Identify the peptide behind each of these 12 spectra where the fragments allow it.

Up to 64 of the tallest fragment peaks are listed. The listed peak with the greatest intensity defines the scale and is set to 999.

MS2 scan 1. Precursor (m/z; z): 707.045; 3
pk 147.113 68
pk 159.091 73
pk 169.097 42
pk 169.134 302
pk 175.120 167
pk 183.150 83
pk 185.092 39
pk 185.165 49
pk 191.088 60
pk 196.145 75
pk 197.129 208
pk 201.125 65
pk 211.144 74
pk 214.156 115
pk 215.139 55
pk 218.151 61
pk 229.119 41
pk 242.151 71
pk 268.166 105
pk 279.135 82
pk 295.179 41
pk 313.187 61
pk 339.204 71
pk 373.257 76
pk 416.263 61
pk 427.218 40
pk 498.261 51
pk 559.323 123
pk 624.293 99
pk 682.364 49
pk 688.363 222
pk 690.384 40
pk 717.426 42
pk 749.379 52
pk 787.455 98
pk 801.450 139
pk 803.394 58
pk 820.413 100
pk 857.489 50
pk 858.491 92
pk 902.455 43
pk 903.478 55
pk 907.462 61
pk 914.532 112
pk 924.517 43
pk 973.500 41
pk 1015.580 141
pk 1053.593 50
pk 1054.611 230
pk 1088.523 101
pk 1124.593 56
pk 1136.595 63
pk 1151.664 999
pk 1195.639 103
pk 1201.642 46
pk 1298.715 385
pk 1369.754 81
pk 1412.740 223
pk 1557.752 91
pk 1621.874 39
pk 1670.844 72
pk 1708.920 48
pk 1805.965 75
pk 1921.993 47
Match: QIAPSLEAIAAEHDEIVIAK with an M+1 precursor
Assignment confidence: high, 85%
Other possibilities: none found
Calculated mass: 2117.1368 Da; Neutral mass: 2118.113 Da (M+1 peak)
Peak annotations: y(1) (147.11) | y(2)-17 (201.13) | a(2) (214.16) | y(2) (218.15) | b(2) (242.15) | b(3)-18 (295.18) | b(3) (313.19) | y(13)^2 (690.38) | y(7) (787.46) | y(17)^2 (903.48) | y(8) (924.52) | y(10) (1124.59) | y(11) (1195.64) | b(15)-18 (1557.75) | y(15) (1621.87) | b(16)-18 (1670.84) | y(16) (1708.92) | y(17) (1805.97)
Apparently also in the isolation window: PVAAIC[Carbamidomethyl]HAPWTLIEADVVR (3+, m/z 706.71): y(1) (175.12) | b(2) (197.13) | b(3) (268.17) | b(4) (339.20) | y(3) (373.26) | y(5) (559.32) | y(6) (688.36) | b(7) (749.38) | y(7) (801.45) | b(8) (820.41) | y(8) (914.53) | y(9) (1015.58) | y(11) (1298.72) | y(12) (1369.75) | y(17) (1921.99)

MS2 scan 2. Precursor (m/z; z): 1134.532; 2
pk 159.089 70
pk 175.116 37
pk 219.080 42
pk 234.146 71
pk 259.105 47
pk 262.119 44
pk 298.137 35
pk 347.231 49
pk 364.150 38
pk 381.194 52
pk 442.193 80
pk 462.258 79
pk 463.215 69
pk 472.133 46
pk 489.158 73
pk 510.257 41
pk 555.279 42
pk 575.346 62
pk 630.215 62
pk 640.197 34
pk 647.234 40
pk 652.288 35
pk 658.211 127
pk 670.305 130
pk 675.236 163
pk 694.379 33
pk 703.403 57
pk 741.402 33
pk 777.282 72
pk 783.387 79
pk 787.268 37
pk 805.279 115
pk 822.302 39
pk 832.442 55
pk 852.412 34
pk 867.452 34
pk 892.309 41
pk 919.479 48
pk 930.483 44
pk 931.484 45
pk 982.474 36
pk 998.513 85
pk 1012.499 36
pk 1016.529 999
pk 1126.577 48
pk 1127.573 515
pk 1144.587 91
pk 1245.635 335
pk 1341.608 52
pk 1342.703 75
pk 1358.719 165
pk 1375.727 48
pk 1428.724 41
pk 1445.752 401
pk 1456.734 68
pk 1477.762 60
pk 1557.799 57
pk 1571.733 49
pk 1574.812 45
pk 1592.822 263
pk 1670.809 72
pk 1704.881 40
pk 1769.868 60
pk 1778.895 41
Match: DDSGNWFSLTQPSEQLDLSK with an M+1 precursor
Assignment confidence: very high, 99%
Other possibilities: none found
Calculated mass: 2266.0390 Da; Neutral mass: 2267.049 Da (M+1 peak)
Peak annotations: y(2) (234.15) | int SGN (259.11) | y(3) (347.23) | int QPSE (442.19) | y(4) (462.26) | b(5)-17 (472.13) | b(5) (489.16) | int PSEQL (555.28) | y(5) (575.35) | b(6)-17 (658.21) | int PSEQLD (670.31) | b(6) (675.24) | y(6) (703.40) | b(7)-17 (805.28) | b(7) (822.30) | y(7) (832.44) | b(8)-17 (892.31) | y(8) (919.48) | y(9)-18 (998.51) | y(9) (1016.53) | y(10)-18 (1126.58) | y(10)-18 M+1 (1127.57) | y(10) (1144.59) | y(11) (1245.64) | y(12) (1358.72) | y(13)-17 (1428.72) | y(13) (1445.75) | y(14)-18 (1574.81) | y(14) (1592.82) | y(15) (1778.90)

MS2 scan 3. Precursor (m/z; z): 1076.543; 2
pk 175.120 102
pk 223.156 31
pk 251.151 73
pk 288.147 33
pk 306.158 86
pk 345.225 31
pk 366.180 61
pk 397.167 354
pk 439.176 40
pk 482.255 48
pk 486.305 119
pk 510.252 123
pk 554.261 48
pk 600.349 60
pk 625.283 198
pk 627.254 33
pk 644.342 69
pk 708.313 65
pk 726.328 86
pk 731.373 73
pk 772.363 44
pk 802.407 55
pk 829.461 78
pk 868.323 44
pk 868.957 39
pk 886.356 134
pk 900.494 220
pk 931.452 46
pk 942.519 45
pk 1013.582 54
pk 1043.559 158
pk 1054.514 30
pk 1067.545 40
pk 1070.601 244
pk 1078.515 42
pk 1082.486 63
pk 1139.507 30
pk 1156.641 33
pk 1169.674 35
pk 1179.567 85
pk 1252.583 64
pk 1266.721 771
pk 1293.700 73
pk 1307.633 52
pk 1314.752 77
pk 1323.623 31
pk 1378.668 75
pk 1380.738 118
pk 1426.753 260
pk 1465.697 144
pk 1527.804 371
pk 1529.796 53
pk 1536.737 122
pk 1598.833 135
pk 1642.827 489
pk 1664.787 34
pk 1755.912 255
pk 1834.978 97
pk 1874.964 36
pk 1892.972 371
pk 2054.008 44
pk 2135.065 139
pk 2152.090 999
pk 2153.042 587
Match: VC[Carbamidomethyl]HLDTC[Carbamidomethyl]PVGIATQNPTLR
Assignment confidence: high, 90%
Other possibilities: none found
Calculated mass: 2151.0565 Da; Neutral mass: 2151.071 Da
Peak annotations: y(1) (175.12) | int HL-28 (223.16) | int HL (251.15) | int HLD (366.18) | b(3) (397.17) | a(4) (482.26) | y(4) (486.31) | b(4) (510.25) | y(5) (600.35) | b(5) (625.28) | b(6)-18 (708.31) | b(6) (726.33) | y(7) (829.46) | b(7) (886.36) | y(8) (900.49) | y(9) (1013.58) | y(10) (1070.60) | b(9) (1082.49) | b(10) (1139.51) | y(11) (1169.67) | b(11) (1252.58) | y(12) (1266.72) | b(12) (1323.62) | y(13) (1426.75) | y(14) (1527.80) | y(15) (1642.83) | y(16) (1755.91) | y(17)-18 (1874.96) | y(17) (1892.97)

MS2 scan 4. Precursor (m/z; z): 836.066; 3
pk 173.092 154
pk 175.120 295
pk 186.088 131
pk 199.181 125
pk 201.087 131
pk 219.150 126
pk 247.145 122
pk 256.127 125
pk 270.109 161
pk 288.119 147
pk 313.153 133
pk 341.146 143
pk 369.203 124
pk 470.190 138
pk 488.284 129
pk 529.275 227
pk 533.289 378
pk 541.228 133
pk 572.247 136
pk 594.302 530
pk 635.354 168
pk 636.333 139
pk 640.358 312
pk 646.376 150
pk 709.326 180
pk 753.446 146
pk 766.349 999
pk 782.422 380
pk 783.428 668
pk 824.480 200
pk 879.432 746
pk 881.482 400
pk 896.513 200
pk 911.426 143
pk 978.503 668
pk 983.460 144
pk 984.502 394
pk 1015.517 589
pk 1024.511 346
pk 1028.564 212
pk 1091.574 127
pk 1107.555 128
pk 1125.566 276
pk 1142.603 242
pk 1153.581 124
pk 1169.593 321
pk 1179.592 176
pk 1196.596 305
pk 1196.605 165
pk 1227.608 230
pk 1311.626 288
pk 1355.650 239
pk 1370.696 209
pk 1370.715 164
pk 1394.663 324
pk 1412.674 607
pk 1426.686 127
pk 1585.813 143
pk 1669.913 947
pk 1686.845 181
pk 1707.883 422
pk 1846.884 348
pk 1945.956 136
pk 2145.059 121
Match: ETGAEAVC[Carbamidomethyl]TVDNSC[Carbamidomethyl]LLHIGGMLR with an M+3 precursor
Assignment confidence: high, 90%
Other possibilities: none found
Calculated mass: 2502.1665 Da; Neutral mass: 2505.176 Da (M+3 peak)
Peak annotations: y(1) (175.12) | b(3)-18 (270.11) | b(3) (288.12) | b(4)-18 (341.15) | b(5)-18 (470.19) | y(5) (533.29) | b(6)-18 (541.23) | y(6) (646.38) | y(7) (783.43) | y(8) (896.51) | y(12) (1370.70) | y(19) (2145.06)

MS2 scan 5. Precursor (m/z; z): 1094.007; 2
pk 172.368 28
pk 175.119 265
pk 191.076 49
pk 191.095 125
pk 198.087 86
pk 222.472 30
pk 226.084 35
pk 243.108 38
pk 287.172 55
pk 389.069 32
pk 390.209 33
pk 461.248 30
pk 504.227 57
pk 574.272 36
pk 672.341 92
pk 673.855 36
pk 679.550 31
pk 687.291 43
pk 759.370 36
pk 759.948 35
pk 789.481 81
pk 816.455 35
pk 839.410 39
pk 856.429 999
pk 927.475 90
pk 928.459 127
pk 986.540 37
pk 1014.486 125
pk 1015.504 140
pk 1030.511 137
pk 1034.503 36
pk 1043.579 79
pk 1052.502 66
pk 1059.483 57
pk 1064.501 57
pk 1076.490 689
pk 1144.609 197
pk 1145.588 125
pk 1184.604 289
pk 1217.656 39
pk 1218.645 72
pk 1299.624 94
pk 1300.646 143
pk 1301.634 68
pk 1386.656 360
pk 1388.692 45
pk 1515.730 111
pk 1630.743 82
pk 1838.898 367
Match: GSAVNQDGASN[Deamidated]GLSAPSGPSQQR with an M+1 precursor
Assignment confidence: high, 90%
Other possibilities: none found
Calculated mass: 2184.9996 Da; Neutral mass: 2185.999 Da (M+1 peak)
Peak annotations: y(1) (175.12) | b(3)-18 (198.09) | int NQ (243.11) | y(6) (672.34) | y(7) (759.37) | y(8)-17 (839.41) | y(8) (856.43) | y(9) (927.48) | y(10) (1014.49) | y(12) (1184.60) | y(13) (1299.62) | y(14) (1386.66)

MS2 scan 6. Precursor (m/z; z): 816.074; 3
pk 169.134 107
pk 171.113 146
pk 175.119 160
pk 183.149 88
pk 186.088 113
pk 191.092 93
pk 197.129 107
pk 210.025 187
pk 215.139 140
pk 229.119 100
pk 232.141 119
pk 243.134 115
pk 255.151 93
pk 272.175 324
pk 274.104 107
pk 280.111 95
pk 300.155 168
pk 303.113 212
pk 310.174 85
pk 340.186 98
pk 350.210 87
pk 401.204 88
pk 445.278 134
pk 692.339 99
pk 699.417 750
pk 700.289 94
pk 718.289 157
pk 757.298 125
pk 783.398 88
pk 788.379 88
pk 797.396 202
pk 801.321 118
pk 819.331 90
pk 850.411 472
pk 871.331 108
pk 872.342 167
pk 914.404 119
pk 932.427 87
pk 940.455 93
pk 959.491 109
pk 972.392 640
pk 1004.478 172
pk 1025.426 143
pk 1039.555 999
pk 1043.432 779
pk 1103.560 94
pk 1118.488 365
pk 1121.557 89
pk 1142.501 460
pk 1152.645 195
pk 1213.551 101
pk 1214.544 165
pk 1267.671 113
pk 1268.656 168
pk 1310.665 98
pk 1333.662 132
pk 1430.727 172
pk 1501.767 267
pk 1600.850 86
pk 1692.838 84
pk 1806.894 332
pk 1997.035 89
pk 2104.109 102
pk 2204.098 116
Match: AAC[Carbamidomethyl]FGPLEVAYDLPAGDPEGLRK
Assignment confidence: high, 90%
Other possibilities: none found
Calculated mass: 2445.1998 Da; Neutral mass: 2445.200 Da
Peak annotations: int EVA (300.16) | b(3) (303.11) | int PLE (340.19) | y(6)^2 (350.21) | y(6) (699.42) | y(10) (1039.56) | y(11) (1152.65) | y(12) (1267.67) | y(13) (1430.73) | y(14) (1501.77) | y(15) (1600.85) | y(19) (1997.04)

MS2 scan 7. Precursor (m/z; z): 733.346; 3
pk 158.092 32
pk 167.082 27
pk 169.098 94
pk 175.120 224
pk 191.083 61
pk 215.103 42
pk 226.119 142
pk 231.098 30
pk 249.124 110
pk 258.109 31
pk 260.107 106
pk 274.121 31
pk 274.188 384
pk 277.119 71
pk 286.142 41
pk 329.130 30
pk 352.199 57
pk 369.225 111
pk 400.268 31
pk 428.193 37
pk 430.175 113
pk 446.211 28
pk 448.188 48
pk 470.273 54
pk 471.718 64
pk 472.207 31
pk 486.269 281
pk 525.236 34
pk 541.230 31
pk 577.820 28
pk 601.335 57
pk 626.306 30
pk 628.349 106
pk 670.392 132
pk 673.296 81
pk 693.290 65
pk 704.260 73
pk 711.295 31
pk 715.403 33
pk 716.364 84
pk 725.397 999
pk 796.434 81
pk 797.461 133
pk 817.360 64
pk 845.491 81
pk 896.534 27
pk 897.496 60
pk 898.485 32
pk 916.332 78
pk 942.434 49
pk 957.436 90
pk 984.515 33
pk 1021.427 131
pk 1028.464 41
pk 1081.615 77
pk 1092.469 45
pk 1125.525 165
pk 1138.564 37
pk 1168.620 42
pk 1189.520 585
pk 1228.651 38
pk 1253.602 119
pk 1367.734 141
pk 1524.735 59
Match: MQSTPQPSDGPSSTAPSATPPR with an M+1 precursor
Assignment confidence: very high, 99%
Other possibilities: none found
Calculated mass: 2196.0117 Da; Neutral mass: 2197.016 Da (M+1 peak)
Peak annotations: y(1)-17 (158.09) | y(1) (175.12) | b(2) (260.11) | int STP (286.14) | b(3)-18 (329.13) | y(3)-17 (352.20) | y(3) (369.23) | b(4)-18 (430.18) | b(4) (448.19) | y(4) (470.27) | int PQPSD (525.24) | int PSDGPS (541.23) | y(6) (628.35) | b(6) (673.30) | y(7) (725.40) | y(8) (796.43) | y(10) (984.52) | y(16) (1524.74)

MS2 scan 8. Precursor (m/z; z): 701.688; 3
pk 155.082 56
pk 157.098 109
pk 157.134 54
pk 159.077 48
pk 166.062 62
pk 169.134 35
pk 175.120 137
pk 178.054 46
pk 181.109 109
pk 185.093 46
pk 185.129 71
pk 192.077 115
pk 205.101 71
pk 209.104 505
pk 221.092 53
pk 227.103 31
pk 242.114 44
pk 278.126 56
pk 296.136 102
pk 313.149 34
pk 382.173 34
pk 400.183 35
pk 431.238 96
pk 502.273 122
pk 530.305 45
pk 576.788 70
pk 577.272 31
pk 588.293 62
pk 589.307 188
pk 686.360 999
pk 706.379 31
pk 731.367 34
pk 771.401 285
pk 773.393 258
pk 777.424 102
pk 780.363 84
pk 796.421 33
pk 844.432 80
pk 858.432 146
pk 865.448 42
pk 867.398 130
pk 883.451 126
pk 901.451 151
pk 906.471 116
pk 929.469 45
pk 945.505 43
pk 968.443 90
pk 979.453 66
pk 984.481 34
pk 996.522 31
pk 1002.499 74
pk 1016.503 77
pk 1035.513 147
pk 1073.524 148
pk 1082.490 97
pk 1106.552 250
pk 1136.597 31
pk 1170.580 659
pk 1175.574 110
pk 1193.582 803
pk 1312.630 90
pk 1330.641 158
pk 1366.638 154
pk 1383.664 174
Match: ALIEM[Carbamidomethyl]TNASLTGASPSAGGAAR
Assignment confidence: moderate, 65%
Other possibilities: ALIE[Carbamidomethyl]MTNASLTGASPSAGGAAR [very low, 10%]
Same sequence; the site is what is uncertain.
Neutral mass: 2102.042 Da
Peak annotations, taking the likeliest candidate: a(2) (157.13) | y(1) (175.12) | b(2) (185.13) | int GASP (313.15) | y(5) (431.24) | y(6) (502.27) | y(7) (589.31) | y(8) (686.36) | y(9) (773.39) | y(10) (844.43) | b(8) (901.45) | y(12)-18 (984.48) | y(12) (1002.50) | y(21)^2 (1016.50)

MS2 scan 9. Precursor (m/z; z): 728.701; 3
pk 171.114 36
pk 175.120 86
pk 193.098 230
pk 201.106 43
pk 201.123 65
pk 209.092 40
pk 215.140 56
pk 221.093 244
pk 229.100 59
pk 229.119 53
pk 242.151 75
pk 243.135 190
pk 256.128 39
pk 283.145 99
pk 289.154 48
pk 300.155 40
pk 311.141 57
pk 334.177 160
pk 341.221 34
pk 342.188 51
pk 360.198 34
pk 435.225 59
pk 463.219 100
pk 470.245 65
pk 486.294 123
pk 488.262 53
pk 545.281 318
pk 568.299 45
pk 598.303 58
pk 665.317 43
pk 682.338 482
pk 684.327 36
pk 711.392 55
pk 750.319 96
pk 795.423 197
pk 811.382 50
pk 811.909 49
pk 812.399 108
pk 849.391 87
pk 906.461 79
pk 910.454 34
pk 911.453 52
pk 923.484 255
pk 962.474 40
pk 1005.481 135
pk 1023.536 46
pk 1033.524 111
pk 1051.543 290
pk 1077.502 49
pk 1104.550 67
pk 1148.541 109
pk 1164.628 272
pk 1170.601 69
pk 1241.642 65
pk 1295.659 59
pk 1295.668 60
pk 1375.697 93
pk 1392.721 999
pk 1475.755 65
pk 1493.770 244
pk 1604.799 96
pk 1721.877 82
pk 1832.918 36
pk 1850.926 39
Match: GYLEVETPMLQQIHGGANAR
Assignment confidence: very high, 99%
Other possibilities: none found
Calculated mass: 2183.0793 Da; Neutral mass: 2183.081 Da
Peak annotations: y(1) (175.12) | a(2) (193.10) | int PM-28 (201.11) | int EV-28 (201.12) | int LE-28 (215.14) | b(2) (221.09) | int PM (229.10) | int EV (229.12) | int LQ (242.15) | int LE (243.14) | b(3) (334.18) | y(3)-18 (342.19) | y(3) (360.20) | a(4) (435.23) | b(4) (463.22) | int PMLQ (470.25) | y(5) (488.26) | y(6) (545.28) | int PMLQQ (598.30) | y(7)-17 (665.32) | y(7) (682.34) | int PMLQQI (711.39) | y(8) (795.42) | y(15)^2 (811.91) | y(9)-17 (906.46) | y(9) (923.48) | y(10) (1051.54) | y(11) (1164.63) | y(12) (1295.67) | y(13)-17 (1375.70) | y(13) (1392.72) | y(14)-18 (1475.76) | y(14) (1493.77) | y(15)-18 (1604.80) | y(16) (1721.88) | y(17)-18 (1832.92) | y(17) (1850.93)

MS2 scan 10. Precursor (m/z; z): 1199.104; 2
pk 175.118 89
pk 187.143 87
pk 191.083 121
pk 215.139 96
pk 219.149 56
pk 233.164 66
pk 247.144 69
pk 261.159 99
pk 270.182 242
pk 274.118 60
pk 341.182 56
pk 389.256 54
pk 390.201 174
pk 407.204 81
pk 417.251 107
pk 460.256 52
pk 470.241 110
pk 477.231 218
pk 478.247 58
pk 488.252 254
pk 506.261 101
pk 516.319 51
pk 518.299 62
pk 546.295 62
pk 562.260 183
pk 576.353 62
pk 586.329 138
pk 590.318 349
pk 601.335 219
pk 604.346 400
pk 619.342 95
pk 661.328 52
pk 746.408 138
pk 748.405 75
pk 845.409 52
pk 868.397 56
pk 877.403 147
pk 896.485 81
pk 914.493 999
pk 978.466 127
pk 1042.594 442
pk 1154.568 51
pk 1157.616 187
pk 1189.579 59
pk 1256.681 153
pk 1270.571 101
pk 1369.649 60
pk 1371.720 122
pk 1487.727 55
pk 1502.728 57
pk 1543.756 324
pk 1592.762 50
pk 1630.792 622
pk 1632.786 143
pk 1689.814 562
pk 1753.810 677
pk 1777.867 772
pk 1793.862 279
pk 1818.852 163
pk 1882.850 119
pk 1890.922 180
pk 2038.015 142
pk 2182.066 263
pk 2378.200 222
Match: TLGSFLFSGDDVDKPAGVLSGGEK with an M+1 precursor
Assignment confidence: very high, 99%
Other possibilities: none found
Calculated mass: 2395.1907 Da; Neutral mass: 2396.193 Da (M+1 peak)
Peak annotations: a(2) (187.14) | b(2) (215.14) | int FL-28 (233.16) | int FL (261.16) | int GVL (270.18) | b(4)-18 (341.18) | y(4) (390.20) | y(5) (477.23) | b(5)-18 (488.25) | b(5) (506.26) | y(6) (590.32) | b(6)-18 (601.34) | b(6) (619.34) | y(8) (746.41) | b(7)-18 (748.41) | b(17)-18^2 (845.41) | y(10)-18 (896.49) | y(10) (914.49) | y(11) (1042.59) | y(12) (1157.62) | precursor-18^2 (1189.58) | y(13) (1256.68) | y(14) (1371.72) | y(16) (1543.76) | y(17) (1630.79) | b(16)-18 (1632.79) | b(17)-18 (1689.81) | y(18) (1777.87) | y(19) (1890.92) | y(20) (2038.02) | y(22) (2182.07)

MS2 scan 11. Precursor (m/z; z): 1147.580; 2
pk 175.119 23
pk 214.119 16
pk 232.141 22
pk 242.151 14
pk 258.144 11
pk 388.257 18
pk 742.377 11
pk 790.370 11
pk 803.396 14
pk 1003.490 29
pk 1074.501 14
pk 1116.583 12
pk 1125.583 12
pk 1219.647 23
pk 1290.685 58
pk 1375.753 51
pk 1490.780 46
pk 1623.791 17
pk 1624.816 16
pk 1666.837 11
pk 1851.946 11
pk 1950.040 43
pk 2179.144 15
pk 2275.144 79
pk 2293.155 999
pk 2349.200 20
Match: VNLDGKDFNPQQMSAFILQK with an M+1 precursor
Assignment confidence: high, 90%
Other possibilities: none found
Calculated mass: 2292.1573 Da; Neutral mass: 2293.145 Da (M+1 peak)
Peak annotations: b(2) (214.12) | y(2)-17 (258.14) | y(3) (388.26) | b(7) (742.38) | b(9) (1003.49) | y(11) (1290.69) | y(14) (1666.84) | y(16) (1851.95)

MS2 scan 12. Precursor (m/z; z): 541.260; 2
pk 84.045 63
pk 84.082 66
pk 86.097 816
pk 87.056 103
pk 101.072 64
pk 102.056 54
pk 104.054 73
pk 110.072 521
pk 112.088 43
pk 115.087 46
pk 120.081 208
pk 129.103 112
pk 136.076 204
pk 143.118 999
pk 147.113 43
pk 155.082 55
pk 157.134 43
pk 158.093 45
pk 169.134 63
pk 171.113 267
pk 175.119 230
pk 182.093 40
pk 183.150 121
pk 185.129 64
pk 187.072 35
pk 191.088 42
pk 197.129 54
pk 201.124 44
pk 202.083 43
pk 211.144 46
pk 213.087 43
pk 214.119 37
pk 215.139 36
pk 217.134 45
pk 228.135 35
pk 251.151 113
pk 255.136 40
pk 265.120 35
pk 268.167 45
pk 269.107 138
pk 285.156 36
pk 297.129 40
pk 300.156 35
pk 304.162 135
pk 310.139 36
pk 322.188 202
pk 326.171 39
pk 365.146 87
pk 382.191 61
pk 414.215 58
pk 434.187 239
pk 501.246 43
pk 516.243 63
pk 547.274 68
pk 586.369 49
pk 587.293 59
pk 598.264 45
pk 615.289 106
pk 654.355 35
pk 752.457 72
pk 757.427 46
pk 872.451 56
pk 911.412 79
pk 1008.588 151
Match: AVNSYLHMF
Assignment confidence: low, 55%
Other possibilities: none found
Neutral mass: 1080.505 Da
Peak annotations: immonium L/I (86.10) | immonium N (87.06) | immonium M (104.05) | immonium H (110.07) | immonium F (120.08) | immonium Y (136.08) | a(2) (143.12) | b(2) (171.11) | int NS (202.08) | int VN (214.12) | int LH (251.15) | int HM (269.11) | b(3) (285.16) | y(2) (297.13) | int NSY (365.15) | int LHM (382.19) | int YLH (414.22) | y(3) (434.19) | int SYLH (501.25) | y(4) (547.27) | y(7) (911.41)

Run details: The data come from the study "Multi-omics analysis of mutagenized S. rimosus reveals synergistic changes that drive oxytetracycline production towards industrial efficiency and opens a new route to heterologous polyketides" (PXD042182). Sample source (organism): Streptomyces rimosus subsp. rimosus. The digest was prepared with trypsin. MS/MS acquired on Q Exactive HF. Charge deconvolution was applied to those fragments whose charge was readable.